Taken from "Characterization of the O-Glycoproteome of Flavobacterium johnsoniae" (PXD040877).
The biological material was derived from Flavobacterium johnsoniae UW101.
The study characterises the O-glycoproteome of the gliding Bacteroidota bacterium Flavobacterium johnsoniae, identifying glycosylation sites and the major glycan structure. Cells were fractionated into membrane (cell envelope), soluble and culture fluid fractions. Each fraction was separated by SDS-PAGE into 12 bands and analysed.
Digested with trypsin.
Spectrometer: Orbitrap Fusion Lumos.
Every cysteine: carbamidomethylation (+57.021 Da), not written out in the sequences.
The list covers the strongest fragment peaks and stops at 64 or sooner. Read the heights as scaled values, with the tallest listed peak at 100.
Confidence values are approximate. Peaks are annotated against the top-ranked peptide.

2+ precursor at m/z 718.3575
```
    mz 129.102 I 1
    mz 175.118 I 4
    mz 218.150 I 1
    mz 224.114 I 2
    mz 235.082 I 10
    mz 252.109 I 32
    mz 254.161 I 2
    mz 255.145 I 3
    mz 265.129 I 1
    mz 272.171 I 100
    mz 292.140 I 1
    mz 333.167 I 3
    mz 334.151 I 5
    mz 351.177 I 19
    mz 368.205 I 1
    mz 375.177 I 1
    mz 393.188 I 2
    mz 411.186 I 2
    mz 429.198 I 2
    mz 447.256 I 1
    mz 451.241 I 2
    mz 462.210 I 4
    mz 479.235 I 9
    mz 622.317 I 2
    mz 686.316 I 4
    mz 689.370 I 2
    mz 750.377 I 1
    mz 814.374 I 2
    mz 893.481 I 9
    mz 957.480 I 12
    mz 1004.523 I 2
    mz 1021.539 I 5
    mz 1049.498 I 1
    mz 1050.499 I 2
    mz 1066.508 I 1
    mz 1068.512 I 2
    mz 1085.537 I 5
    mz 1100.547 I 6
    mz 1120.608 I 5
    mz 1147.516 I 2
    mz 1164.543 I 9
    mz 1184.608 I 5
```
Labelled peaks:
- y2, 272.171
- b2, 252.109
- b3, 351.177
- y9, 957.480
- b2-NH3, 235.082
- y9-CH4SO, 893.481
- b4, 479.235
- b11, 1164.543
- b11-CH4SO, 1100.547
- y11-CH4SO, 1120.608
- y10, 1085.537
- y11, 1184.608
- b3-NH3, 334.151
- y10-CH4SO, 1021.539
- y1, 175.118
- b4-NH3, 462.210
- y2-NH3, 255.145
- b3-H2O, 333.167
- b11-NH3, 1147.516
- a4, 451.241
- a2, 224.114
- y2-H2O, 254.161
- y10-NH3, 1068.512
- b6, 689.370
Possible peptides:
#1 NHVQPIGM[Oxidation]GVDPR (secure)
Chemical formula: C60H98N20O19S; Theoretical neutral mass: 1434.7038 Da; Precursor error: -2.3 ppm; Share of listed intensity explained: 90%; Cleavages seen: 6 of 12; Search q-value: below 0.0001; From protein: Pyruvate dehydrogenase E1 component subunit alpha (pdhA, A5FJN8); Observed mass: 1434.700 Da; Order not shown by the fragments: N1-H2, P5-I6, G7-D11